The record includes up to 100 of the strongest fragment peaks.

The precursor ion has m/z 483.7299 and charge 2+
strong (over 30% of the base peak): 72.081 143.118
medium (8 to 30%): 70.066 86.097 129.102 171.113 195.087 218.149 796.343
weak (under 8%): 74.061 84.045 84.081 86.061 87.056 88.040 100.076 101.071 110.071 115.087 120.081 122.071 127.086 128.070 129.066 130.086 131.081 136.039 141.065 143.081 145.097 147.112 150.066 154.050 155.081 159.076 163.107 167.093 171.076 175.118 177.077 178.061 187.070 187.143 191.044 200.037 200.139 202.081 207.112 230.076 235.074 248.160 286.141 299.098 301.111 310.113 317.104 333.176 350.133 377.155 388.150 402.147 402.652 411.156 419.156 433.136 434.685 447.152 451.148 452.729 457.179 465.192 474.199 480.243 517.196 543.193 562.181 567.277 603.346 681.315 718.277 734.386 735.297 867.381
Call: VADNSFDAK
ID confidence: 99%
Close rivals: none
Mods: none
Formula: C41H63N11O16
Explained intensity: 59%
Cleavages seen: 8 of 8
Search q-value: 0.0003
Measured neutral mass: 965.445 Da
Interpreted peaks: 147.112 [y1]; 218.149 [y2]; 333.176 [y3]; 480.243 [y4]; 567.277 [y5]; 681.315 [y6]; 796.343 [y7]; 867.381 [y8]; 171.113 [b2]; 286.141 [b3]; 129.102 [y1-H2O]; 130.086 [y1-NH3]; 200.139 [y2-H2O]; 143.118 [a2]; 159.076 [internal-AD-CO]; 187.070 [internal-AD]; 202.081 [internal-NS]; 230.076 [internal-DN]; 301.111 [internal-ADN]; 350.133 [internal-SFD]; 72.081 [V immonium]; 84.081 [K-NH3 immonium]; 87.056 [N immonium]; 88.040 [D immonium]; 120.081 [F immonium]

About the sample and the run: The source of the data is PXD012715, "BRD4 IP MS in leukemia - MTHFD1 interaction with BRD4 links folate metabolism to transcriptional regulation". The sample was prepared from Homo sapiens. Sample conditions: material: nuclear extract of leukemia cells; treatment: IgG control pull-down; extract: BRD4 immunopurification, on-bead digest. Cleaved with trypsin. MS instrument: Q Exactive | fragmentation: HCD.